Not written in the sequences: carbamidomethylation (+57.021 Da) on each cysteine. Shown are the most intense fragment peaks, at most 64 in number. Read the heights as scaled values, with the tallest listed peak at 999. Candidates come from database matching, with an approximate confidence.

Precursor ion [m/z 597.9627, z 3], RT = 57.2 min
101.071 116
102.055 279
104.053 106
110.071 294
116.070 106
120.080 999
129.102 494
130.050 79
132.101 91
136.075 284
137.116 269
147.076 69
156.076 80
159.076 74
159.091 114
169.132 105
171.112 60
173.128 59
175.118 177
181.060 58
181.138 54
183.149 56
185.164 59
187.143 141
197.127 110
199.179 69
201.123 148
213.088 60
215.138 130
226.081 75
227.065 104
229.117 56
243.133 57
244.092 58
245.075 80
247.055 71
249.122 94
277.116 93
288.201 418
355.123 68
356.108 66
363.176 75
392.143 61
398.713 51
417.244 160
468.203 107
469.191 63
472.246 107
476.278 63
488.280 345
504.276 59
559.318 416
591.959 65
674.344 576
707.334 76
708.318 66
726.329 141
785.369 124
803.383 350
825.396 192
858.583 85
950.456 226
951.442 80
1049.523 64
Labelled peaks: 175.118 = y1 +R; 288.201 = y2 +I; 417.244 = y3 +E; 488.280 = y4 +A; 559.318 = y5 +A; 674.344 = y6 +D; 803.383 = y7 +E; 950.456 = y8 +F; 1049.523 = y9 +V; 244.092 = b2 +QD; 785.369 = y7-18; 226.081 = b2-18; 227.065 = b2-17; 355.123 = b3-18; 356.108 = b3-17; 468.203 = b4-18; 469.191 = b4-17; 726.329 = b6-17; 363.176 = b6-18^2; 825.396 = b7-17; 101.071 = a1; 591.959 = p-18^3; 201.123 = internal EV-28; 215.138 = internal EL-28; 229.117 = internal EV; 243.133 = internal EL; 245.075 = internal DE; 249.122 = internal FE-28; 277.116 = internal FE; 392.143 = internal FED; 504.276 = internal KEVF; 102.055 = E immonium; 120.080 = F immonium
ID: QDELKEVFEDAAEIR (prob. 0.99)
Calculated mass: 1790.8687 Da; Mass error: -1.3 ppm; Matched intensity: 63%; Source protein: Nucleolin (NCL, P19338); Protein positions: 406-420; Neutral mass: 1790.866 Da

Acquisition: The biological material was derived from Homo sapiens. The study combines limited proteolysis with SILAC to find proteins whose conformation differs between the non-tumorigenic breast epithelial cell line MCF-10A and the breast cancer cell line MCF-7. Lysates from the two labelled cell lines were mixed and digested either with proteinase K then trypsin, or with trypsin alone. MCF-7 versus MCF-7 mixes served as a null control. Recorded for this sample: material: cell lysate; method: SILAC, Q Exactive; silac pair: MCF-10A vs MCF-7. The spectra were recorded with HCD fragmentation.